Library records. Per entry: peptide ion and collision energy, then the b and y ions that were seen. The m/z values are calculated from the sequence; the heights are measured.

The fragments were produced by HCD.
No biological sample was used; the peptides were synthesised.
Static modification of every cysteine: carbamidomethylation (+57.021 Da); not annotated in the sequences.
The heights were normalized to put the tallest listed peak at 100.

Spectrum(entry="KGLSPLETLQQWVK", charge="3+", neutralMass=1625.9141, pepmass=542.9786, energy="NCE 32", mz_values=np.array([147.113, 242.150, 246.181, 299.208, 344.692, 363.213, 386.240, 401.235, 413.737, 432.261, 483.293, 560.319, 596.377, 598.338, 688.378, 691.377, 725.419, 801.462, 826.467, 902.509, 939.551, 1031.552, 1067.609, 1195.668]), intensity_values=np.array([39, 13, 20, 6, 4, 2, 40, 8, 9, 27, 38, 37, 73, 2, 100, 2, 63, 39, 68, 52, 11, 23, 6, 8]), ann=["y(1)", "b(5)++", "y(2)", "b(3)", "y(5)++", "b(7)++", "b(4)", "y(6)++", "b(8)++", "y(3)", "b(5)", "y(4)", "b(6)", "b(11)++", "y(5)", "b(12)++", "b(7)", "y(6)", "b(8)", "y(7)", "b(9)", "y(8)", "b(10)", "b(11)"])

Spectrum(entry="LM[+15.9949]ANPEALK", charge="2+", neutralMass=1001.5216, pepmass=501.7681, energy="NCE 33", mz_values=np.array([147.113, 260.197, 261.127, 331.234, 332.164, 445.226, 446.207, 460.277, 557.329, 671.372, 742.409, 889.445]), intensity_values=np.array([18, 10, 20, 19, 6, 6, 6, 3, 70, 26, 100, 24]), ann=["y(1)", "y(2)", "b(2)", "y(3)", "b(3)", "y(8)++", "b(4)", "y(4)", "y(5)", "y(6)", "y(7)", "y(8)"])

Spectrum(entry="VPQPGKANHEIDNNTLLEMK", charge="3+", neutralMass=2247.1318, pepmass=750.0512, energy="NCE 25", mz_values=np.array([197.128, 278.153, 325.187, 529.773, 586.315, 962.498, 986.000, 1077.525, 1190.609]), intensity_values=np.array([10, 10, 10, 20, 20, 100, 20, 10, 10]), ann=["b(2)", "y(2)", "b(3)", "b(10)++", "b(11)++", "y(8)", "b(18)++", "y(9)", "y(10)"])

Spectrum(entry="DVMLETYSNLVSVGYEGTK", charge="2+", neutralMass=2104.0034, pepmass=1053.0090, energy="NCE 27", mz_values=np.array([147.113, 215.103, 305.182, 346.143, 434.225, 459.227, 588.270, 597.288, 654.309, 689.317, 753.378, 840.410, 852.381, 939.478, 1052.562, 1253.637, 1265.608, 1416.701, 1517.748, 1646.791]), intensity_values=np.array([2, 14, 8, 24, 4, 10, 7, 6, 39, 3, 10, 43, 3, 24, 100, 31, 2, 17, 25, 15]), ann=["y(1)", "b(2)", "y(3)", "b(3)", "y(4)", "b(4)", "b(5)", "y(5)", "y(6)", "b(6)", "y(7)", "y(8)", "b(7)", "y(9)", "y(10)", "y(12)", "b(11)", "y(13)", "y(14)", "y(15)"])

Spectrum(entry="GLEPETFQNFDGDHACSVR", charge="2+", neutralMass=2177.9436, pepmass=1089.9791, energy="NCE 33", mz_values=np.array([171.113, 175.119, 300.155, 361.219, 521.250, 592.287, 729.346, 774.367, 776.833, 827.357, 901.394, 940.405, 1004.926, 1016.421, 1163.490, 1277.533, 1278.564, 1405.591, 1552.660]), intensity_values=np.array([16, 21, 3, 12, 20, 27, 59, 4, 5, 16, 60, 100, 5, 31, 28, 38, 15, 18, 10]), ann=["b(2)", "y(1)", "b(3)", "y(3)", "y(4)", "y(5)", "y(6)", "b(7)", "y(13)++", "y(14)++", "y(8)", "y(16)++", "y(17)++", "y(9)", "y(10)", "y(11)", "b(11)", "y(12)", "y(13)"])

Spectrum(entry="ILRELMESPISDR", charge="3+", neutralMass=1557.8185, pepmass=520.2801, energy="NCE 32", mz_values=np.array([175.119, 227.175, 290.146, 294.161, 313.205, 337.677, 377.178, 383.277, 443.247, 486.763, 490.262, 512.319, 587.315, 625.403, 666.832, 674.347, 723.375, 756.444, 803.389, 885.486, 934.430, 972.518]), intensity_values=np.array([19, 2, 2, 65, 2, 7, 43, 3, 3, 2, 39, 9, 100, 33, 5, 35, 8, 33, 17, 36, 2, 26]), ann=["y(1)", "b(2)", "y(2)", "y(5)++", "b(5)++", "y(6)++", "y(3)", "b(3)", "b(7)++", "b(8)++", "y(4)", "b(4)", "y(5)", "b(5)", "y(11)++", "y(6)", "y(12)++", "b(6)", "y(7)", "b(7)", "y(8)", "b(8)"])

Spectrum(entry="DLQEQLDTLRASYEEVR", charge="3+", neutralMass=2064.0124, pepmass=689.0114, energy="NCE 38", mz_values=np.array([175.119, 229.118, 274.187, 357.177, 403.230, 486.219, 505.257, 532.273, 561.799, 612.323, 669.836, 695.336, 726.378, 782.368, 790.407, 853.405, 854.929, 918.958]), intensity_values=np.array([54, 36, 100, 14, 17, 5, 9, 7, 10, 95, 44, 10, 46, 35, 55, 31, 86, 34]), ann=["y(1)", "b(2)", "y(2)", "b(3)", "y(3)", "b(4)", "y(8)++", "y(4)", "y(9)++", "y(10)++", "y(11)++", "y(5)", "y(12)++", "y(6)", "y(13)++", "y(7)", "y(14)++", "y(15)++"])

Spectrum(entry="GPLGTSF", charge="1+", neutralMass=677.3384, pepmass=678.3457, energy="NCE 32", mz_values=np.array([155.081, 166.086, 253.118, 268.166, 325.187, 426.235]), intensity_values=np.array([100, 26, 51, 41, 32, 20]), ann=["b(2)", "y(1)", "y(2)", "b(3)", "b(4)", "b(5)"])

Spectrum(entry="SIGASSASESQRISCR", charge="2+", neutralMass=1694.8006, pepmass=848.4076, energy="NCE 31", mz_values=np.array([175.119, 201.123, 258.145, 329.182, 422.182, 518.254, 535.266, 597.288, 640.804, 684.320, 719.839, 748.350, 906.457, 1122.532, 1161.549]), intensity_values=np.array([100, 57, 98, 28, 42, 22, 50, 25, 33, 25, 35, 85, 18, 22, 47]), ann=["y(1)", "b(2)", "b(3)", "b(4)", "y(3)", "y(8)++", "y(4)", "y(10)++", "y(11)++", "y(12)++", "y(13)++", "y(14)++", "y(7)", "y(9)", "b(12)"])

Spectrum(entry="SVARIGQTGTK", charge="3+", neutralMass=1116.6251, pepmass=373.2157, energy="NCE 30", mz_values=np.array([147.113, 187.108, 248.160, 305.182, 406.230, 414.246, 430.751, 466.270, 515.804, 584.352, 591.310, 704.394]), intensity_values=np.array([19, 10, 8, 7, 7, 2, 3, 100, 12, 2, 5, 5]), ann=["y(1)", "b(2)", "y(2)", "y(3)", "y(4)", "b(4)", "y(8)++", "y(9)++", "y(10)++", "b(6)", "y(6)", "y(7)"])

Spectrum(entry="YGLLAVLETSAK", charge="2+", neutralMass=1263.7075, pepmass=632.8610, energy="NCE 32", mz_values=np.array([147.113, 218.150, 221.092, 305.182, 334.176, 406.230, 447.260, 518.297, 535.272, 617.366, 648.356, 747.425, 818.462, 931.546, 1044.630, 1101.651]), intensity_values=np.array([3, 4, 45, 9, 56, 21, 4, 5, 19, 2, 41, 53, 100, 51, 7, 15]), ann=["y(1)", "y(2)", "b(2)", "y(3)", "b(3)", "y(4)", "b(4)", "b(5)", "y(5)", "b(6)", "y(6)", "y(7)", "y(8)", "y(9)", "y(10)", "y(11)"])